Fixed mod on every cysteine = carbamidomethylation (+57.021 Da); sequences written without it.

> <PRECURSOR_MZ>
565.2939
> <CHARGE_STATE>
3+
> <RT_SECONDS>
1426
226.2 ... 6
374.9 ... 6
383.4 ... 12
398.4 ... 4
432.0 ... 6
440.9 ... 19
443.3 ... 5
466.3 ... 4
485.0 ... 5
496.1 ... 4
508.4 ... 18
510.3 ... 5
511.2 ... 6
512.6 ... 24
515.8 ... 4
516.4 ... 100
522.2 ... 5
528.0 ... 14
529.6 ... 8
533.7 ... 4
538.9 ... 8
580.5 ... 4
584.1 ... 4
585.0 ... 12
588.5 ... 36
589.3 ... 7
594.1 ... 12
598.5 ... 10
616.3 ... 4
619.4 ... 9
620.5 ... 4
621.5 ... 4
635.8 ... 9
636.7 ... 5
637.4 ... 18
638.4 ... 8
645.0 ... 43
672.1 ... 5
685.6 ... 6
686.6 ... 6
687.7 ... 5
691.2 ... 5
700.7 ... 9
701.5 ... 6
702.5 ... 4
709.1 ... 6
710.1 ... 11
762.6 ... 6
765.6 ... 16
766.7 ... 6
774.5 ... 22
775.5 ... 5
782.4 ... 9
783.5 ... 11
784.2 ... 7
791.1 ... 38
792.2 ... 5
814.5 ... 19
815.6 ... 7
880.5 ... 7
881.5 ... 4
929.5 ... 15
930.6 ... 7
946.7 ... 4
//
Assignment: M(ox)EFLVEPVPKEGFR 90%
Chemical formula: C78H120N18O22S
Mass error: +3.1 ppm
Cleavages seen: 3 of 13
Taxon: Homo sapiens
Measured neutral mass: 1692.860 Da
Ion assignments: 383.4 b6^2; 508.4 y4; 516.4 y13^3; 585.0 b10-18^2; 594.1 b10^2; 619.4 y5-17 or b5-17; 700.7 y12-18^2; 814.5 y7-18; 815.6 y7-18+i; 929.5 y8; 930.6 y8+i

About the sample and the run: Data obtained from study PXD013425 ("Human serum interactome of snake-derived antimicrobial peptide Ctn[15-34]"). Taxonomy: Homo sapiens. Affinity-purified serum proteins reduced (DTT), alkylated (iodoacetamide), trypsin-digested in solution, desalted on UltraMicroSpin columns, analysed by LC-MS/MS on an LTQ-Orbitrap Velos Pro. Protein digestion was performed with trypsin. Acquisition: CID on LTQ Orbitrap Velos. Fragment masses are of low resolution, good to about 0.5 m/z.